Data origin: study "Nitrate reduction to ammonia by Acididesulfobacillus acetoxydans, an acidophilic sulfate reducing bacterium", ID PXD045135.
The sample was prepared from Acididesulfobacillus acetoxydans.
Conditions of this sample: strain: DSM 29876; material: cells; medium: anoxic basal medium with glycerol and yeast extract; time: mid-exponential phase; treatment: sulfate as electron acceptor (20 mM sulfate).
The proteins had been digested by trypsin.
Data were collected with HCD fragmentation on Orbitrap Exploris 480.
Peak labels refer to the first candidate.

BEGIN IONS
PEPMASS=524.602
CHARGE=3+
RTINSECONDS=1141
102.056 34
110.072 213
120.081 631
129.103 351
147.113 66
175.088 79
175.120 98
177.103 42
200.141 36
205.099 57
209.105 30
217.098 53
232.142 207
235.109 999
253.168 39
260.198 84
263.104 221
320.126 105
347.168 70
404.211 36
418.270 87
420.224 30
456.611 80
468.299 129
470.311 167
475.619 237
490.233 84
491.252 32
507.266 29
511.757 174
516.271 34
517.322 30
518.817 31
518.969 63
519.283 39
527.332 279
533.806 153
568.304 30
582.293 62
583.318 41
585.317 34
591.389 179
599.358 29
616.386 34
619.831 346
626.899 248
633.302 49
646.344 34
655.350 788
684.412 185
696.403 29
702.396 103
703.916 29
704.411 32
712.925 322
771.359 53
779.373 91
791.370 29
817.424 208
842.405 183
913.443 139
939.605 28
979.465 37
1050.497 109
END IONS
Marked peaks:
147.113 → y1 +K
260.198 → y2 +I
468.299 → y4 +AH
583.318 → y5 +D
696.403 → y6 +I
533.806 → y9^2 +DRV
619.831 → y11^2 +GD
655.350 → y12^2 +A
263.104 → b2 +DF
129.103 → y1-H2O
646.344 → y12-H2O^2
235.109 → a2
209.105 → internal-AH
110.072 → immonium H
120.081 → immonium F
Proposed peptide: DFAGDDRVIDAHIK
Probability correct: 99%
Runners-up: none
Formula: C68H106N20O23
Calculated monoisotopic mass: 1570.7740 Da
Intensity explained: 48%
Protein's organism: Acididesulfobacillus acetoxydans
Precursor neutral mass: 1570.784 Da
Another precursor seems to contribute: LRFGLDDGR (2+, m/z 524.78): y1 175.120, y2 232.142, y3 347.168, b6 702.396, y7 779.373, b7 817.424